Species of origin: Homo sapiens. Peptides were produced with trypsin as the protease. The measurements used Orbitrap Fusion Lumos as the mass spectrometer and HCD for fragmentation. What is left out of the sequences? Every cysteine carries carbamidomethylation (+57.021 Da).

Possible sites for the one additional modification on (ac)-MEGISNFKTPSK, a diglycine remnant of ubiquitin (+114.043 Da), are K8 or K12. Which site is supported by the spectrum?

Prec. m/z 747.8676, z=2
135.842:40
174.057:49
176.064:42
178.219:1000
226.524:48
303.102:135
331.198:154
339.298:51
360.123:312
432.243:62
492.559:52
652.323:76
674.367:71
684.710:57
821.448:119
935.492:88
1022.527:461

Site = K8; peptide = (ac)-MEGISNFK(gg)TPSK. Compatible with y3 at 331.198 and y4 at 432.243: K8. Not compatible: K12.

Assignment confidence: firm, 99%
Annotated peaks: y3 +PSK = 331.198 | y4 +T = 432.243 | y6 +FK(gg) = 821.448 | y7 +N = 935.492 | y8 +S = 1022.527 | b1 +(ac)-M = 174.057 | b2 +E = 303.102 | b3 +G = 360.123 | y11-H2O++ = 652.323